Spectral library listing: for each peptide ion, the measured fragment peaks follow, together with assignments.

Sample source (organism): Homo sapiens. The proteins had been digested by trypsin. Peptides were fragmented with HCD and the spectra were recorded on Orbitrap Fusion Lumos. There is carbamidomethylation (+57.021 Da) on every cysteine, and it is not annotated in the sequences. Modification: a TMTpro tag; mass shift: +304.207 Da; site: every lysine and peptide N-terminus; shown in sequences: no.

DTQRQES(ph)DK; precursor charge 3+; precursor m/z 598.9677
m/z: 149.496 rel_int: 1.53
m/z: 149.502 rel_int: 1.38
m/z: 178.397 rel_int: 3.39
m/z: 230.170 rel_int: 1.64
m/z: 231.097 rel_int: 4.65
m/z: 305.214 rel_int: 2.02 ann: cleaved tag
m/z: 388.288 rel_int: 3.15
m/z: 403.228 rel_int: 2.53 ann: b4++
m/z: 420.241 rel_int: 4.69 ann: b1
m/z: 451.319 rel_int: 5.38 ann: y1
m/z: 517.781 rel_int: 1.20
m/z: 521.289 rel_int: 1.03 ann: b2
m/z: 531.778 rel_int: 3.23 ann: b6++
m/z: 549.798 rel_int: 1.68
m/z: 550.291 rel_int: 1.08
m/z: 551.634 rel_int: 1.06
m/z: 556.977 rel_int: 1.44
m/z: 560.305 rel_int: 3.16
m/z: 565.974 rel_int: 3.52
m/z: 566.308 rel_int: 100.00 ann: precursor-H3PO4+++
m/z: 566.343 rel_int: 2.68 ann: y2
m/z: 571.977 rel_int: 1.59
m/z: 572.312 rel_int: 21.96
m/z: 575.295 rel_int: 1.02
m/z: 592.963 rel_int: 2.91 ann: precursor-H2O+++
m/z: 623.802 rel_int: 8.11 ann: b8-H3PO4++
m/z: 632.807 rel_int: 6.99
m/z: 635.367 rel_int: 1.40 ann: y3-H3PO4
m/z: 639.341 rel_int: 7.56 ann: y8-H3PO4++
m/z: 681.795 rel_int: 1.10
m/z: 693.373 rel_int: 1.02
m/z: 696.854 rel_int: 1.11
m/z: 734.376 rel_int: 2.02
m/z: 759.382 rel_int: 1.48
m/z: 759.879 rel_int: 3.94
m/z: 762.388 rel_int: 1.53
m/z: 762.888 rel_int: 2.50
m/z: 764.410 rel_int: 1.67 ann: y4-H3PO4
m/z: 767.893 rel_int: 3.76
m/z: 768.391 rel_int: 17.33
m/z: 770.394 rel_int: 11.44
m/z: 771.398 rel_int: 16.16
m/z: 777.396 rel_int: 2.22
m/z: 777.895 rel_int: 2.47
m/z: 779.901 rel_int: 1.61
m/z: 780.404 rel_int: 1.91
m/z: 782.886 rel_int: 1.62
m/z: 784.391 rel_int: 1.46
m/z: 785.896 rel_int: 1.06
m/z: 817.380 rel_int: 1.93
m/z: 819.886 rel_int: 1.22
m/z: 820.388 rel_int: 2.32
m/z: 879.436 rel_int: 1.28
m/z: 966.469 rel_int: 2.10
m/z: 1374.635 rel_int: 2.00
m/z: 1376.631 rel_int: 2.25
m/z: 1382.653 rel_int: 1.09
m/z: 1384.659 rel_int: 1.19
m/z: 1386.674 rel_int: 2.91
m/z: 1388.668 rel_int: 1.92
Confidence: 99%

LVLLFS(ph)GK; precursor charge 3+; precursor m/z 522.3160
m/z: 120.080 rel_int: 64.45 ann: imm. F
m/z: 120.795 rel_int: 7.56
m/z: 122.095 rel_int: 7.75
m/z: 136.620 rel_int: 9.36
m/z: 147.656 rel_int: 8.79
m/z: 148.565 rel_int: 9.21
m/z: 149.452 rel_int: 9.36
m/z: 149.476 rel_int: 10.49
m/z: 149.481 rel_int: 17.18
m/z: 149.485 rel_int: 24.68
m/z: 149.489 rel_int: 14.15
m/z: 149.493 rel_int: 27.61
m/z: 149.498 rel_int: 55.37
m/z: 149.502 rel_int: 48.68
m/z: 149.507 rel_int: 23.43
m/z: 149.511 rel_int: 21.28
m/z: 149.515 rel_int: 20.91
m/z: 162.444 rel_int: 9.27
m/z: 163.764 rel_int: 9.16
m/z: 163.771 rel_int: 8.29
m/z: 178.395 rel_int: 98.24
m/z: 181.113 rel_int: 9.68
m/z: 202.118 rel_int: 10.97
m/z: 211.086 rel_int: 11.31
m/z: 219.930 rel_int: 11.13
m/z: 220.199 rel_int: 11.28
m/z: 238.980 rel_int: 10.97
m/z: 246.385 rel_int: 13.94
m/z: 251.400 rel_int: 10.17
m/z: 253.162 rel_int: 11.79
m/z: 270.314 rel_int: 12.72
m/z: 289.184 rel_int: 13.02 ann: y3-H3PO4++
m/z: 302.296 rel_int: 11.56
m/z: 302.880 rel_int: 11.79
m/z: 303.118 rel_int: 11.72
m/z: 361.767 rel_int: 11.64
m/z: 362.719 rel_int: 36.55 ann: y4-H3PO4++
m/z: 418.298 rel_int: 16.47 ann: b1
m/z: 451.319 rel_int: 23.75 ann: y1
m/z: 508.341 rel_int: 30.13 ann: y2
m/z: 517.366 rel_int: 72.85 ann: b2
m/z: 565.287 rel_int: 14.45
m/z: 577.362 rel_int: 34.72 ann: y3-H3PO4
m/z: 600.411 rel_int: 13.84
m/z: 605.356 rel_int: 45.92
m/z: 630.450 rel_int: 100.00 ann: b3
m/z: 675.340 rel_int: 14.34 ann: y3
m/z: 716.377 rel_int: 12.79
m/z: 724.428 rel_int: 40.04 ann: y4-H3PO4
m/z: 743.533 rel_int: 50.20 ann: b4
m/z: 854.598 rel_int: 13.00
m/z: 1134.800 rel_int: 13.67
m/z: 1444.577 rel_int: 12.34
m/z: 1451.323 rel_int: 14.34
m/z: 1514.012 rel_int: 17.50
Confidence: 99%

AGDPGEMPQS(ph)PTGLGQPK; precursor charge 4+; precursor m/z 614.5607
m/z: 143.118 rel_int: 2.58 ann: int. GL-CO
m/z: 155.081 rel_int: 2.50 ann: int. PG
m/z: 171.112 rel_int: 3.45 ann: int. GL
m/z: 186.087 rel_int: 7.22 ann: int. GQ
m/z: 209.092 rel_int: 2.55
m/z: 226.118 rel_int: 6.74 ann: int. PQ
m/z: 230.170 rel_int: 3.90
m/z: 256.128 rel_int: 3.24 ann: int. PTG
m/z: 272.171 rel_int: 3.06
m/z: 274.188 rel_int: 3.49
m/z: 274.690 rel_int: 40.53 ann: y2++
m/z: 284.124 rel_int: 11.88 ann: int. PGE
m/z: 295.139 rel_int: 7.52
m/z: 305.214 rel_int: 5.15 ann: cleaved tag
m/z: 323.180 rel_int: 2.53
m/z: 329.714 rel_int: 3.36
m/z: 330.206 rel_int: 2.59 ann: y3-NH3++
m/z: 341.218 rel_int: 2.10
m/z: 351.690 rel_int: 2.95
m/z: 358.716 rel_int: 2.30 ann: y4-NH3++
m/z: 376.251 rel_int: 5.02 ann: b1
m/z: 388.288 rel_int: 3.91
m/z: 393.116 rel_int: 6.60 ann: int. PQS(ph)
m/z: 416.211 rel_int: 3.52
m/z: 433.273 rel_int: 3.07 ann: b2
m/z: 438.234 rel_int: 2.50
m/z: 451.320 rel_int: 30.18 ann: y1
m/z: 532.250 rel_int: 4.17
m/z: 547.297 rel_int: 4.37
m/z: 547.370 rel_int: 6.30
m/z: 548.300 rel_int: 73.83 ann: b3
m/z: 548.372 rel_int: 100.00 ann: y2
m/z: 550.261 rel_int: 7.09
m/z: 551.332 rel_int: 2.82 ann: y8++
m/z: 554.293 rel_int: 3.29 ann: int. PTGLGQ
m/z: 573.206 rel_int: 7.56
m/z: 585.843 rel_int: 4.46 ann: y9-H3PO4++
m/z: 623.314 rel_int: 3.86
m/z: 648.238 rel_int: 4.20 ann: int. PQS(ph)PTG
m/z: 659.405 rel_int: 3.58 ann: y3-NH3
m/z: 663.345 rel_int: 8.47
m/z: 698.401 rel_int: 3.04 ann: y11-H3PO4++
m/z: 702.373 rel_int: 20.15 ann: b5
m/z: 716.425 rel_int: 5.48 ann: y4-NH3
m/z: 720.366 rel_int: 5.09
m/z: 733.327 rel_int: 3.10
m/z: 733.452 rel_int: 8.45 ann: y4
m/z: 747.388 rel_int: 4.83 ann: y11++
m/z: 761.321 rel_int: 2.48
m/z: 803.421 rel_int: 6.38 ann: a6
m/z: 830.414 rel_int: 5.77
m/z: 831.416 rel_int: 65.14 ann: b6
m/z: 835.370 rel_int: 3.45
m/z: 848.424 rel_int: 4.00
m/z: 865.403 rel_int: 2.09
m/z: 903.557 rel_int: 2.43 ann: y6
m/z: 934.461 rel_int: 5.37 ann: a7
m/z: 944.444 rel_int: 2.29 ann: b7-H2O
m/z: 946.401 rel_int: 3.59
m/z: 961.453 rel_int: 2.15
m/z: 962.455 rel_int: 40.87 ann: b7
m/z: 1101.656 rel_int: 3.85 ann: y8
m/z: 1187.567 rel_int: 2.42 ann: b9
m/z: 1256.587 rel_int: 3.39 ann: b10-H3PO4
Confidence: 99%

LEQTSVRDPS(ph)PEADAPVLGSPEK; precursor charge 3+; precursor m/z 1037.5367
m/z: 178.396 rel_int: 9.48
m/z: 230.169 rel_int: 11.00
m/z: 305.213 rel_int: 7.48 ann: cleaved tag
m/z: 339.210 rel_int: 4.94 ann: y3++
m/z: 390.303 rel_int: 4.81 ann: a1
m/z: 418.297 rel_int: 12.08 ann: b1
m/z: 451.319 rel_int: 20.61 ann: y1
m/z: 547.340 rel_int: 7.42 ann: b2
m/z: 559.827 rel_int: 5.59 ann: b7++
m/z: 565.839 rel_int: 5.68 ann: y8++
m/z: 568.833 rel_int: 4.05
m/z: 581.349 rel_int: 7.08
m/z: 617.340 rel_int: 69.47 ann: b8++
m/z: 675.398 rel_int: 4.67 ann: b3
m/z: 677.414 rel_int: 71.58 ann: y3
m/z: 700.377 rel_int: 72.35 ann: b10-H3PO4++
m/z: 709.383 rel_int: 4.24
m/z: 764.446 rel_int: 18.33 ann: y4
m/z: 813.425 rel_int: 8.11 ann: b12-H3PO4++
m/z: 821.467 rel_int: 45.86 ann: y5
m/z: 862.414 rel_int: 5.04 ann: b12++
m/z: 897.935 rel_int: 4.60 ann: b13++
m/z: 906.456 rel_int: 48.43 ann: b14-H3PO4++
m/z: 915.461 rel_int: 6.58
m/z: 934.551 rel_int: 33.58 ann: y6
m/z: 941.974 rel_int: 18.33 ann: b15-H3PO4++
m/z: 955.444 rel_int: 18.39 ann: b14++
m/z: 990.501 rel_int: 6.56 ann: b16-H3PO4++
m/z: 990.963 rel_int: 6.47 ann: b15++
m/z: 998.871 rel_int: 14.24
m/z: 1004.874 rel_int: 100.00 ann: precursor-H3PO4+++
m/z: 1005.478 rel_int: 4.98
m/z: 1010.878 rel_int: 11.42
m/z: 1011.212 rel_int: 25.32
m/z: 1026.038 rel_int: 4.40 ann: y17-H3PO4++
m/z: 1031.530 rel_int: 7.91 ann: precursor-H2O+++
m/z: 1033.619 rel_int: 5.09 ann: y7
m/z: 1040.036 rel_int: 13.36 ann: b17-H3PO4++
m/z: 1072.536 rel_int: 4.36
m/z: 1076.545 rel_int: 3.99
m/z: 1078.555 rel_int: 5.12
m/z: 1089.023 rel_int: 6.61 ann: b17++
m/z: 1096.576 rel_int: 7.58 ann: b18-H3PO4++
m/z: 1125.087 rel_int: 7.12 ann: b19-H3PO4++
m/z: 1130.671 rel_int: 36.43 ann: y8
m/z: 1145.567 rel_int: 3.98 ann: b18++
m/z: 1159.599 rel_int: 4.70
m/z: 1168.603 rel_int: 8.68 ann: b20-H3PO4++
m/z: 1201.708 rel_int: 31.57 ann: y9
m/z: 1209.089 rel_int: 4.06 ann: b20-NH3++
m/z: 1216.648 rel_int: 8.37 ann: b8-NH3
m/z: 1233.673 rel_int: 34.54 ann: b8
m/z: 1316.736 rel_int: 5.64 ann: y10
m/z: 1387.772 rel_int: 4.25 ann: y11
m/z: 1399.747 rel_int: 15.10 ann: b10-H3PO4
m/z: 1417.736 rel_int: 7.39
m/z: 1419.739 rel_int: 4.34
m/z: 1426.243 rel_int: 12.64
m/z: 1475.730 rel_int: 4.02
m/z: 1478.238 rel_int: 3.93
m/z: 1613.867 rel_int: 15.72 ann: y13
m/z: 1779.940 rel_int: 6.97 ann: y15-H3PO4
m/z: 1811.907 rel_int: 8.63 ann: b14-H3PO4
m/z: 1882.940 rel_int: 4.43 ann: b15-H3PO4
Confidence: 99%

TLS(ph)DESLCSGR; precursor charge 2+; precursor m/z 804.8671
m/z: 175.118 rel_int: 1.84 ann: y1
m/z: 178.397 rel_int: 3.85
m/z: 226.118 rel_int: 2.21
m/z: 227.102 rel_int: 1.26
m/z: 230.169 rel_int: 3.01
m/z: 241.081 rel_int: 1.40
m/z: 259.092 rel_int: 1.28
m/z: 305.213 rel_int: 3.05 ann: cleaved tag
m/z: 319.171 rel_int: 1.03 ann: y3
m/z: 327.129 rel_int: 1.94
m/z: 355.160 rel_int: 2.25
m/z: 388.287 rel_int: 1.06
m/z: 406.261 rel_int: 1.99 ann: b1
m/z: 420.240 rel_int: 1.25
m/z: 451.319 rel_int: 3.43
m/z: 462.175 rel_int: 1.08 ann: y4-NH3
m/z: 479.202 rel_int: 1.35 ann: y4
m/z: 519.346 rel_int: 1.30 ann: b2
m/z: 588.367 rel_int: 1.83 ann: b3-H3PO4
m/z: 591.870 rel_int: 3.36
m/z: 647.439 rel_int: 1.91
m/z: 679.317 rel_int: 3.97 ann: y6
m/z: 682.264 rel_int: 1.00
m/z: 703.393 rel_int: 2.99 ann: b4-H3PO4
m/z: 710.371 rel_int: 1.22
m/z: 729.424 rel_int: 1.99
m/z: 740.871 rel_int: 1.22
m/z: 746.438 rel_int: 1.04
m/z: 746.871 rel_int: 8.91
m/z: 755.875 rel_int: 100.00 ann: precursor-H3PO4++
m/z: 764.880 rel_int: 21.86
m/z: 764.925 rel_int: 1.05
m/z: 790.349 rel_int: 1.60 ann: y7-H2O
m/z: 795.858 rel_int: 1.75 ann: precursor-H2O++
m/z: 808.358 rel_int: 9.38 ann: y7
m/z: 832.435 rel_int: 1.40 ann: b5-H3PO4
m/z: 919.465 rel_int: 1.69 ann: b6-H3PO4
m/z: 923.386 rel_int: 2.42 ann: y8
m/z: 992.406 rel_int: 1.78 ann: y9-H3PO4
m/z: 1032.550 rel_int: 1.66 ann: b7-H3PO4
m/z: 1105.489 rel_int: 3.03 ann: y10-H3PO4
m/z: 1206.536 rel_int: 1.29
m/z: 1278.570 rel_int: 1.07
m/z: 1281.581 rel_int: 1.88
m/z: 1331.595 rel_int: 1.30
m/z: 1332.585 rel_int: 1.49
m/z: 1336.612 rel_int: 1.36
m/z: 1338.604 rel_int: 1.71
m/z: 1348.610 rel_int: 1.91
m/z: 1349.606 rel_int: 8.91
m/z: 1350.606 rel_int: 9.12
m/z: 1353.617 rel_int: 6.32
m/z: 1354.621 rel_int: 7.67
m/z: 1355.624 rel_int: 8.21
m/z: 1373.635 rel_int: 1.20
Confidence: 99%